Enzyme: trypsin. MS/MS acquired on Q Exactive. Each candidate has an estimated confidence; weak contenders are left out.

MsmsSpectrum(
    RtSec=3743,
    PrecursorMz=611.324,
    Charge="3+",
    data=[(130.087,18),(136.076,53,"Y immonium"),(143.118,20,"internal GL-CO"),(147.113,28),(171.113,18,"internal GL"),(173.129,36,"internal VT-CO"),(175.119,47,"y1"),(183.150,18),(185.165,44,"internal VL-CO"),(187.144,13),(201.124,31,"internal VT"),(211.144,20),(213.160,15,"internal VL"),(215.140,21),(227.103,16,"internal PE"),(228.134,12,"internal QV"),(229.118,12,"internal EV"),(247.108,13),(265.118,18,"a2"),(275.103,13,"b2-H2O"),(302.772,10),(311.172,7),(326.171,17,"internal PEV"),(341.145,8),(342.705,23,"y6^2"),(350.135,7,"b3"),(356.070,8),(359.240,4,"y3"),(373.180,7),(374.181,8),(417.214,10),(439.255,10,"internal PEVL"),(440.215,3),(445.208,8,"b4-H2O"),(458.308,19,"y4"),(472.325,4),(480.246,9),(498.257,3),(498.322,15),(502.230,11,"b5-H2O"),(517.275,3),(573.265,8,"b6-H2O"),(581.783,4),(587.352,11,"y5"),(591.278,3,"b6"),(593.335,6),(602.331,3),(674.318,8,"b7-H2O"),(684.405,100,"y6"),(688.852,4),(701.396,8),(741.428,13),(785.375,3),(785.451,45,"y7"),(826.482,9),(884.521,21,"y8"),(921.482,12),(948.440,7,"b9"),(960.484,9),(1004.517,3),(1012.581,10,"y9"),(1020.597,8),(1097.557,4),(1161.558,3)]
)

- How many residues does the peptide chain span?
  Residues: 17.

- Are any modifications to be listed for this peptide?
  None.

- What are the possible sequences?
  EYGLGATQQVTPEVLAR
How sure: almost certain, 99%

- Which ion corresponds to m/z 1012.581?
  m/z 1012.581 is y9: the last 9 residues (QVTPEVLAR), charge 1+.

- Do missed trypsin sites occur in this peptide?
  It has none.